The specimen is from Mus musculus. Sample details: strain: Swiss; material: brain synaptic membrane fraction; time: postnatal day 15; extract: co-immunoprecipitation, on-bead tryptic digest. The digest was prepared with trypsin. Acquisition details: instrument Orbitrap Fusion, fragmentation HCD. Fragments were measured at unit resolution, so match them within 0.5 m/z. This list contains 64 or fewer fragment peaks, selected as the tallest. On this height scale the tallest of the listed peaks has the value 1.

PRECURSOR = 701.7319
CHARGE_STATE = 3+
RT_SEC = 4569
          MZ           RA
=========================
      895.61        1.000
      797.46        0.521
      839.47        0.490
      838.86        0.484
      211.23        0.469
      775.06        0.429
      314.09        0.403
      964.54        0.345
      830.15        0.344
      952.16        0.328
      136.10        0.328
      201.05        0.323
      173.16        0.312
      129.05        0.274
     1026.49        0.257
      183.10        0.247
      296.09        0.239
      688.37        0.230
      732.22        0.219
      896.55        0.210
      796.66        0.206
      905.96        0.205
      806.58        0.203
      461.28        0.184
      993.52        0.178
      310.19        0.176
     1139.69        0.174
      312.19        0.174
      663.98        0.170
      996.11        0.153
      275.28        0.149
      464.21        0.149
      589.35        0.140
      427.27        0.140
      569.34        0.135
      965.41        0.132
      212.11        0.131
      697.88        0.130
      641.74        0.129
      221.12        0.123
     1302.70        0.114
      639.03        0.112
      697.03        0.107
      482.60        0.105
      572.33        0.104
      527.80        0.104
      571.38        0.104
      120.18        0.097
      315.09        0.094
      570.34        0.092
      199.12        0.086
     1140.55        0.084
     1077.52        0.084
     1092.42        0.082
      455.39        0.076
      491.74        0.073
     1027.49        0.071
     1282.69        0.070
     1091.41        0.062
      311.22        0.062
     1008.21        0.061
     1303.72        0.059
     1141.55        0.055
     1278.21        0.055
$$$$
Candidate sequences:
1. (ac)-ASLLQSERVLYLVQGEKK, 99%
Theoretical neutral mass: 2102.1736 Da | Precursor mass error: +0.2 ppm | Explained intensity: 59% | From protein: Dynactin subunit 4 (Dctn4, Q8CBY8) | Protein's organism: Mus musculus | Residues the ladder does not order: A1-S2, S6-R8, G15-E16
Fragment assignments: y1-H2O at 129.05, Imm-Y at 136.10, a2 at 173.16, b2-H2O at 183.10, b2 at 201.05, y2 at 275.28, b3-H2O at 296.09, b3 at 314.09, b4 at 427.27, y4 at 461.28, b8^2 at 464.21, y5-H2O at 571.38, y5-NH3 at 572.33, y5 at 589.35, y6 at 688.37, y13^2 at 775.06, y14-H2O^2 at 830.15, y14^2 at 838.86, y15^2 at 895.61, b16-H2O^2 at 905.96, y16^2 at 952.16, y8 at 964.54, y8+i at 965.41, b9 at 1026.49, b9+i at 1027.49, y9 at 1077.52, b10 at 1139.69, b10+i at 1140.55, b11 at 1302.70, b11+i at 1303.72